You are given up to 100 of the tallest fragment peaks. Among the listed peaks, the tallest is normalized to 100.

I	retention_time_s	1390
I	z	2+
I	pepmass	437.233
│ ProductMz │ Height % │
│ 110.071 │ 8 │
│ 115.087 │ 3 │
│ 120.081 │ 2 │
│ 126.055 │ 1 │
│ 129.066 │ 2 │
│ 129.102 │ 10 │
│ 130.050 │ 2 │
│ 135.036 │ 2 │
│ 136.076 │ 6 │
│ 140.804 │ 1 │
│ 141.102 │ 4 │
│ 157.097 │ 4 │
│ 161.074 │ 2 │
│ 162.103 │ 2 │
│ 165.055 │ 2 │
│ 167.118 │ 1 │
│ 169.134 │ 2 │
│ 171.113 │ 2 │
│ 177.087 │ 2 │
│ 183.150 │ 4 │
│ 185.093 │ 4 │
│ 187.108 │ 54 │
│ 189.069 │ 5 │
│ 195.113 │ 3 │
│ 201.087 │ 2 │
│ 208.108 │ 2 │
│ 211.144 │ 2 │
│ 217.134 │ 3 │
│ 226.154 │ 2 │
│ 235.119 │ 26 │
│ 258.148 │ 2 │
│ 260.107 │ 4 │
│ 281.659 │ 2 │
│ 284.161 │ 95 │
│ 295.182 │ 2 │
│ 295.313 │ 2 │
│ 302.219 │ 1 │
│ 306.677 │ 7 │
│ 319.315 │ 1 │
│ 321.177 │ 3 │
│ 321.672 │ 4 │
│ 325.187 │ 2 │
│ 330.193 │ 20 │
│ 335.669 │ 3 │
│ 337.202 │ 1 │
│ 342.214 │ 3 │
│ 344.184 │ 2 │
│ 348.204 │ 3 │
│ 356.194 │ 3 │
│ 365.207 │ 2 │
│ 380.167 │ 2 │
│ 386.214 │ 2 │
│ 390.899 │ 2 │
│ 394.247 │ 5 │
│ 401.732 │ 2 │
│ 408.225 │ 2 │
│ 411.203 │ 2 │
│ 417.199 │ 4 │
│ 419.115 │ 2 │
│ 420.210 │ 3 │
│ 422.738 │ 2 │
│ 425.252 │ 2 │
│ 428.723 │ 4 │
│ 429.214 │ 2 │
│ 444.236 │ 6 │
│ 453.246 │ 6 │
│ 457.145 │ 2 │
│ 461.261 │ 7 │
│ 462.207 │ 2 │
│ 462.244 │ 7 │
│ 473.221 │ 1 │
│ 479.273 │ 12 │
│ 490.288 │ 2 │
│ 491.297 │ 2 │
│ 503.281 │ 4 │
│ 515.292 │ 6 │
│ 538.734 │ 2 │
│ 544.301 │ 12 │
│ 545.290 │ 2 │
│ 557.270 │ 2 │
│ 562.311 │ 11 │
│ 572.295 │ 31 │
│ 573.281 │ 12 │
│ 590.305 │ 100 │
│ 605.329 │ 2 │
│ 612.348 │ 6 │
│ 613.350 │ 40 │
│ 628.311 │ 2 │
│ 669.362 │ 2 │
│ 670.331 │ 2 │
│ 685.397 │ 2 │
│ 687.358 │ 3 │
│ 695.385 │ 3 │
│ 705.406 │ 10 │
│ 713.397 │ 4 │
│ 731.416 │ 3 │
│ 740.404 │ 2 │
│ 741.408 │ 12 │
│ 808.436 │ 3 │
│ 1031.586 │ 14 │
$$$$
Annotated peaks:
- y2, 187.108
- y3, 284.161
- b2, 235.119
- b3, 348.204
- b5, 462.244
- b6, 590.305
- b7, 687.358
- b7^2+, 344.184
- b3-H2O, 330.193
- b5-H2O, 444.236
- b6-H2O, 572.295
- b6-NH3, 573.281
- b7-NH3, 670.331
- b7-NH3^2+, 335.669
- a6, 562.311
- p-NH3^2+, 428.723
- internal PP-CO, 167.118
- internal LG, 171.113
- internal PL-CO, 183.150
- internal PP, 195.113
- internal PL, 211.144
- internal PLGG, 325.187
- internal LGGQ, 356.194
- internal PLGGQ, 453.246
- imm H, 110.071
Potential peptides: {"HPLGGQPPA": 0.99}
Modifications: none; Formula: C39H60N12O11; Bond coverage: 5 of 8; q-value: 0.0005; Protein: A-kinase anchor protein 17A (AKAP17A, Q02040); Position in protein: 485-493; Organism: Homo sapiens; Order not shown by the fragments: H1-P2, P8-A9

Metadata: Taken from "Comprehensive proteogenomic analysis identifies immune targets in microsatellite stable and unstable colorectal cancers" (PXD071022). Sampled organism(s): Homo sapiens. No protease step here; the peptides were measured undigested. Source instrument: Orbitrap Ascend.